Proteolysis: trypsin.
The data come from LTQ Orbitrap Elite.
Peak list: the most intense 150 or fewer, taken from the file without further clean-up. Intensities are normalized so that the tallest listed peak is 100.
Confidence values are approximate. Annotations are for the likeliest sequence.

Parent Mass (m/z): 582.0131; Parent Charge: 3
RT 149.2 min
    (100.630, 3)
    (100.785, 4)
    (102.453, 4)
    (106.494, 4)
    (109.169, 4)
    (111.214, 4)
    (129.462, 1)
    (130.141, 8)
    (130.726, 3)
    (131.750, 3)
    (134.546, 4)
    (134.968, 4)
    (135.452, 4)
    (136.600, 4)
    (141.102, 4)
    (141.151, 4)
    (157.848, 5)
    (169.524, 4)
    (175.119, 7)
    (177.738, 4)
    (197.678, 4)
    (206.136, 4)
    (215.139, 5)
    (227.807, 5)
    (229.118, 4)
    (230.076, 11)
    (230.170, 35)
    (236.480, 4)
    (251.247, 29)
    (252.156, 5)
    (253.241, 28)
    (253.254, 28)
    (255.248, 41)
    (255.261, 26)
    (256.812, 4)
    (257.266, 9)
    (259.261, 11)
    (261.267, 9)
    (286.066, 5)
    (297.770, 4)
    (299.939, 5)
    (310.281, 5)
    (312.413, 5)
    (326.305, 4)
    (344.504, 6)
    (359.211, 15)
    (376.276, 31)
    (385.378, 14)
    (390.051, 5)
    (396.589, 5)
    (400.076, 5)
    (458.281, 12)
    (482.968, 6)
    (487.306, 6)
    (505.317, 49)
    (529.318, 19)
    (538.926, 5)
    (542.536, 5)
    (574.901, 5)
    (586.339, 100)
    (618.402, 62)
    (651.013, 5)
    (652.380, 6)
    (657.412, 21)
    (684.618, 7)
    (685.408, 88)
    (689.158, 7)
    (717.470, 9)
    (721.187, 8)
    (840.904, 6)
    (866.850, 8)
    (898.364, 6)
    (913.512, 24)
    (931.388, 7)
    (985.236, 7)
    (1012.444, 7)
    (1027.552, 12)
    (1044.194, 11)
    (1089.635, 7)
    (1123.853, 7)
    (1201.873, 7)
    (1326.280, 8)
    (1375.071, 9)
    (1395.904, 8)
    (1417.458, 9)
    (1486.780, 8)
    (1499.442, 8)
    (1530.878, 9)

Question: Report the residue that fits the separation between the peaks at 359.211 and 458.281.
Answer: For a gap of 99.070, the match is valine (V), with residue mass 99.068.

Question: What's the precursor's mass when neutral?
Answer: It is 1743.017 Da, since (m/z − 1.00728) × 3 gives that value.

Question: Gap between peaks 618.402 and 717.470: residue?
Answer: The gap comes to 99.068. The residue that fits is valine (V), residue mass 99.068.

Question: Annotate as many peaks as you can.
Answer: 376.276 [y1 +K[TMT6plex]], 505.317 [y2 +E], 618.402 [y3 +L], 717.470 [y4 +V], 359.211 [b1 +[TMT6plex]-E], 458.281 [b2 +V], 529.318 [b3 +A], 586.339 [b4 +G], 685.408 [b5 +V], 913.512 [b7 +LD], 1027.552 [b8 +N], 487.306 [y2-H2O], 657.412 [a5], 229.118 [internal LD], 230.076 [internal DN], 230.170 [cleaved tag], 130.141 [tag reporter]

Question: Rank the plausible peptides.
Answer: [TMT6plex]-EVAGVLDNVLEK[TMT6plex], probability 99%